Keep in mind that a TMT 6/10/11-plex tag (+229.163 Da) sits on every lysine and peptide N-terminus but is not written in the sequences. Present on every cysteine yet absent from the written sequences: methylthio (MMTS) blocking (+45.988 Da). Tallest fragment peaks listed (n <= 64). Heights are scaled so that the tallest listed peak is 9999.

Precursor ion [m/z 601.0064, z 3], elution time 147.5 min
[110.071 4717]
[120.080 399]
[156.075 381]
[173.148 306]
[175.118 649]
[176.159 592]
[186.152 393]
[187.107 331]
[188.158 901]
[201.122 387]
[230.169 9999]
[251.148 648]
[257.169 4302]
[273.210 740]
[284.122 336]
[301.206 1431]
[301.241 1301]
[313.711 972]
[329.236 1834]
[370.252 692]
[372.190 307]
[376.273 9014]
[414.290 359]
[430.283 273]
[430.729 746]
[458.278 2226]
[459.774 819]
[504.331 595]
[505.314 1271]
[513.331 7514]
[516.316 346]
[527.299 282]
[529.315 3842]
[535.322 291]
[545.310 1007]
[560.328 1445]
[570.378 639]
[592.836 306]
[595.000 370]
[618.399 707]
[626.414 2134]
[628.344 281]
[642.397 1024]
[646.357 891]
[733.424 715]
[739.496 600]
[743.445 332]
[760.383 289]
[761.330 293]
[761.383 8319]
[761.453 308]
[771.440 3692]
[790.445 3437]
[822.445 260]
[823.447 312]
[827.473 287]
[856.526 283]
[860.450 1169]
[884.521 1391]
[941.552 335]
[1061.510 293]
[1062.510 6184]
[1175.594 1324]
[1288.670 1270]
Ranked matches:
1. VESTDVSDLLHK (confidence 99%)
Modified residues: only the fixed ones
Mass error: -3.4 ppm
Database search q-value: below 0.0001
Observed mass: 1799.997 Da
Residues the ladder does not order: S7-D8
Peak assignments: {"110.071": "H immonium", "187.107": "int VS", "230.169": "intact tag", "251.148": "int LH", "257.169": "y2²⁺", "301.241": "a1", "313.711": "y3²⁺", "329.236": "b1", "370.252": "y4²⁺", "376.273": "y1", "430.283": "a2", "458.278": "b2", "513.331": "y2", "527.299": "b3-H2O", "545.310": "b3", "595.000": "p-H2O³⁺", "626.414": "y3", "628.344": "b4-H2O", "646.357": "b4", "739.496": "y4", "761.383": "b5", "860.450": "b6", "941.552": "y6", "1062.510": "b8", "1175.594": "b9", "1288.670": "b10"}

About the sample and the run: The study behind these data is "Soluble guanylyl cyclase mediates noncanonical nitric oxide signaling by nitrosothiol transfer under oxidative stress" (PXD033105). Species listed for the study: Mus musculus and Rattus norvegicus. Enzyme used for proteolysis: trypsin. Data were collected on Q Exactive HF.